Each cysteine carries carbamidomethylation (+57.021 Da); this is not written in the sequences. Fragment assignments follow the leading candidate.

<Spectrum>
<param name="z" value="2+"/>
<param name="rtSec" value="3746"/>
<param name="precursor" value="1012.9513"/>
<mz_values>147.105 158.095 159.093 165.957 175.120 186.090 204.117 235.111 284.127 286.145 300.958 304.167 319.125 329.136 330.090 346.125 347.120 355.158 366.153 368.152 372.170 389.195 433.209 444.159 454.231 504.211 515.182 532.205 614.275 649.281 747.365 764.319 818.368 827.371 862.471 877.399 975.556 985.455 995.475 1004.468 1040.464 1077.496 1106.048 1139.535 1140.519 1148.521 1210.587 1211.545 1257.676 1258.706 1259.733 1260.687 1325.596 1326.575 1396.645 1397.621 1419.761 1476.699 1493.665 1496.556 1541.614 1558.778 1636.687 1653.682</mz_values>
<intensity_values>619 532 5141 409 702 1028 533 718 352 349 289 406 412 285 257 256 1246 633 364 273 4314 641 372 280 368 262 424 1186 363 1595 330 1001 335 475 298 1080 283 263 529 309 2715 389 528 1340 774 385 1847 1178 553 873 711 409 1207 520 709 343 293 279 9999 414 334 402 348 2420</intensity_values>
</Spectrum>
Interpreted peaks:
1493.665 → y13
159.093 → imm W
372.170 → b3
1040.464 → y8
1210.587 → y10
649.281 → y5
1139.535 → y9
347.120 → internal-WC
1325.596 → y11
532.205 → b4
877.399 → y7
186.090 → b2
764.319 → y6
1396.645 → y12
175.120 → y1
158.095 → a2
827.371 → y14 2+
515.182 → b4-NH3
319.125 → internal-WC-CO
304.167 → y2
433.209 → y3
284.127 → internal-PAD
286.145 → internal-DAV
1636.687 → y14-NH3
818.368 → y14-H2O 2+
444.159 → internal-CPAD
504.211 → a4
346.125 → internal-SEE
Putative IDs:
- NAWCPADAVYLDSEEER (99%)
Precursor error: +14.7 ppm
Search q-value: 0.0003
Protein: Protein-glutamine gamma-glutamyltransferase 2 (TGM2, P21980)
Residues: 140-156
Protein's organism: Homo sapiens
Precursor neutral mass: 2023.888 Da
Residues whose order the peaks leave open: N1-A2, S13-E14

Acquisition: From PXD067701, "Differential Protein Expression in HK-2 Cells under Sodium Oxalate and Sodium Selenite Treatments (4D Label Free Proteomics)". Source organism: Homo sapiens. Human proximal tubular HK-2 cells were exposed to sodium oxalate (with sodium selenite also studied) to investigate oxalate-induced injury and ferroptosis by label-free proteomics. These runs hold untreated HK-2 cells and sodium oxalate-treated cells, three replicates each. Sample conditions: strain: HK-2; material: cells. Proteins were cut into peptides with trypsin. Acquired on Q Exactive with HCD.